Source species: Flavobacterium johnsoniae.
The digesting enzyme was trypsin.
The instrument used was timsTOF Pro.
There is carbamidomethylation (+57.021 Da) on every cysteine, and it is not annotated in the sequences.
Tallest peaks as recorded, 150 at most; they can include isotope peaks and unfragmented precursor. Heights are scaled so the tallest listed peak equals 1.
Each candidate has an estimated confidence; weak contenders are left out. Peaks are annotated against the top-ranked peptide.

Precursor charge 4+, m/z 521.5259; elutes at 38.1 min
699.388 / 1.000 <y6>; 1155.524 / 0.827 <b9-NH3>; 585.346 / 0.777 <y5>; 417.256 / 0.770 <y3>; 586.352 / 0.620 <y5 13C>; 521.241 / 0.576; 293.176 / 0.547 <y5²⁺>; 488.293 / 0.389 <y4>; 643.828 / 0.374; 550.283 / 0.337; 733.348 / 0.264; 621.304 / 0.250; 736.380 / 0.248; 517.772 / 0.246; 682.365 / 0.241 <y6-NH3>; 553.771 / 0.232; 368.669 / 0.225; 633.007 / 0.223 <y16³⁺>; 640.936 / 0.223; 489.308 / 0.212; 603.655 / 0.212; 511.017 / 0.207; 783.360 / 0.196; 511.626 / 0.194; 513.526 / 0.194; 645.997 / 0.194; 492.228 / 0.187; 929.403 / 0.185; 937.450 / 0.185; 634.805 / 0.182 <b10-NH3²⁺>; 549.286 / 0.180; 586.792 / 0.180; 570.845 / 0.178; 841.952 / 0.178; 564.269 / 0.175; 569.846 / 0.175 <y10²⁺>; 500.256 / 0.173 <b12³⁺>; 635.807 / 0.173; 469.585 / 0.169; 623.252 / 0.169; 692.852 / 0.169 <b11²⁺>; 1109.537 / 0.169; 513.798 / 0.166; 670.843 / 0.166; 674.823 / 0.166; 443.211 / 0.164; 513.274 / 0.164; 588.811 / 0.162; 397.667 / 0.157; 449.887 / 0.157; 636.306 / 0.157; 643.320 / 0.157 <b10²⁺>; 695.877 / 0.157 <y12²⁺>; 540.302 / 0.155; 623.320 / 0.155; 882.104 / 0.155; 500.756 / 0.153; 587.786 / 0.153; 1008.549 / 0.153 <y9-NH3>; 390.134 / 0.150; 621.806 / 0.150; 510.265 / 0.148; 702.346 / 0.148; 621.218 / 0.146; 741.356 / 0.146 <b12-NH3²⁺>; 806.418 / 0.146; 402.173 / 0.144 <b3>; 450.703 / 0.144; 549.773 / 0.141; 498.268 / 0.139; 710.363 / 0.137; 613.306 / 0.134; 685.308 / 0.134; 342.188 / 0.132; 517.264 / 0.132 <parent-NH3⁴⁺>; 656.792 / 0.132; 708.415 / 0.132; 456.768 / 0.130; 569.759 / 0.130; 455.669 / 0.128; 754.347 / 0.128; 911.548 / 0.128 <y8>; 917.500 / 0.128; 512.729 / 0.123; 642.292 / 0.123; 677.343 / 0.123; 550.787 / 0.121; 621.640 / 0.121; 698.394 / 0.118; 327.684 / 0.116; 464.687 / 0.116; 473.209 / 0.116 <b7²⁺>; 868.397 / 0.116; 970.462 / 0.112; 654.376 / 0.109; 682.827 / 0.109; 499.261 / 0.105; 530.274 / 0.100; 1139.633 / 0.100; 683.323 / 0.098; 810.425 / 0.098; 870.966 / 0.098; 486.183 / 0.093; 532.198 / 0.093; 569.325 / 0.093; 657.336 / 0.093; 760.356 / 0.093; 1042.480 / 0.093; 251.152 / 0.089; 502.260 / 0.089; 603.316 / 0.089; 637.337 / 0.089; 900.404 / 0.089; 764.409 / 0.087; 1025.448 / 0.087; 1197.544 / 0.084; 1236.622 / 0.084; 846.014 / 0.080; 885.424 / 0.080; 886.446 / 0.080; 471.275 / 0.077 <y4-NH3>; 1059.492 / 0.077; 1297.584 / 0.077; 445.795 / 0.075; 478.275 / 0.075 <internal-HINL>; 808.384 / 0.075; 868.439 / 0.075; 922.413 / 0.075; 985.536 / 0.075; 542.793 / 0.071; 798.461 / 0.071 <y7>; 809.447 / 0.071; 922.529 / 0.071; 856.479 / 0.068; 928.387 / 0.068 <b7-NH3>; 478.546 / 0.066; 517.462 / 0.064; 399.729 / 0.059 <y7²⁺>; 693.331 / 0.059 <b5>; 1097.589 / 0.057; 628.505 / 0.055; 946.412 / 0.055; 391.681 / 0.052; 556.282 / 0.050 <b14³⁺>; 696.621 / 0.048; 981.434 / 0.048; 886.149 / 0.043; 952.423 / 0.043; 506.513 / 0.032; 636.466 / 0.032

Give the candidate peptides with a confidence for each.
WTNYKDHINLVNPANKR
ID confidence: confident, 99%